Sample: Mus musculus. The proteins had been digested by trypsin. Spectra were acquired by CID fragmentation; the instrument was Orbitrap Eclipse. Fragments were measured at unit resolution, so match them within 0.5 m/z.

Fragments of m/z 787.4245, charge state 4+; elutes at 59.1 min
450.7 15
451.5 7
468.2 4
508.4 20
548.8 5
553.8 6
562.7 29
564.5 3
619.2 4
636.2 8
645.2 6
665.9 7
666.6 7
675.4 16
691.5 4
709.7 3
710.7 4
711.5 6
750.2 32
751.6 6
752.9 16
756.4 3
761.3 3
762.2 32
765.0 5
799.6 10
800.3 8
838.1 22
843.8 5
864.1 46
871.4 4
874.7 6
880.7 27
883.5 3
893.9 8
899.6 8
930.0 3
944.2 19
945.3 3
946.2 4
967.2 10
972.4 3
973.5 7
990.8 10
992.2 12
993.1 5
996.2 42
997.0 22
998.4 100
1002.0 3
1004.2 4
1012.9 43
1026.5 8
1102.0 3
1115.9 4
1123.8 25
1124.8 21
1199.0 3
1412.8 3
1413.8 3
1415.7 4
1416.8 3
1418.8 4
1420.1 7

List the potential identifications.
[TMTpro]-YK[TMTpro]PVC[Carbamidomethyl]NQVEC[Carbamidomethyl]HPYLNQGK[TMTpro]
Match confidence: 99%

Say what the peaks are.
450.7 = b2^2 | 468.2 = b1 | 508.4 = y2 | 562.7 = y7^2 | 636.2 = y3 | 675.4 = b11^3 | 750.2 = y4 or b7^2 | 762.2 = b13^3 | 799.6 = b8^2 | 838.1 = b15^3 | 864.1 = b9^2 | 880.7 = b16^3 or y12-17^2 | 883.5 = b2-17 | 944.2 = b10^2 | 946.2 = y13^2 | 1012.9 = b11^2 | 1026.5 = y6 | 1123.8 = y7 or y16^2

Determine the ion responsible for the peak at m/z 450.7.
The m/z 450.7 peak is b2^2, meaning the first 2 residues (YK), charge 2+.